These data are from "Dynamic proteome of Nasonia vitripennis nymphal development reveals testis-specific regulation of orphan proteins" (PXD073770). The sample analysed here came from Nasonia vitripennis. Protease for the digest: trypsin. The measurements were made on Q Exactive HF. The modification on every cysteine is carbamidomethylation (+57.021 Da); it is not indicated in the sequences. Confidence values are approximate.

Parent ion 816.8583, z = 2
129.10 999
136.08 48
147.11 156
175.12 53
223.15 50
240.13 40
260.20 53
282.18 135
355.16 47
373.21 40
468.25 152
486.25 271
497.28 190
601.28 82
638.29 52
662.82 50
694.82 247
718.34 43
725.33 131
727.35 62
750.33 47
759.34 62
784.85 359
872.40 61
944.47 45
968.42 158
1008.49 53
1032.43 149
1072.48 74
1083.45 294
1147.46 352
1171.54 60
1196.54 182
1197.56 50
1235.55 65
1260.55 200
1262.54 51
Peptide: DEKLDCFSACM[Oxidation]LK [confident]
Modifications: oxidation on M11 | Mass error: +1.7 ppm | Bond coverage: 10 of 12 | Organism: Nasonia vitripennis | Observed mass: 1631.702 Da
Peak identities: 129.10 = y1-H2O, 147.11 = y1, 260.20 = y2, 355.16 = b3-H2O, 468.25 = b4-H2O, 486.25 = b4, 601.28 = b5, 638.29 = y5, 662.82 = y11-CH4SO²⁺, 694.82 = y11²⁺, 725.33 = y6, 750.33 = y12-H2O²⁺, 759.34 = y12²⁺, 784.85 = parent-CH4SO²⁺, 872.40 = y7, 968.42 = y8-CH4SO, 1032.43 = y8, 1083.45 = y9-CH4SO, 1147.46 = y9, 1196.54 = y10-CH4SO, 1260.55 = y10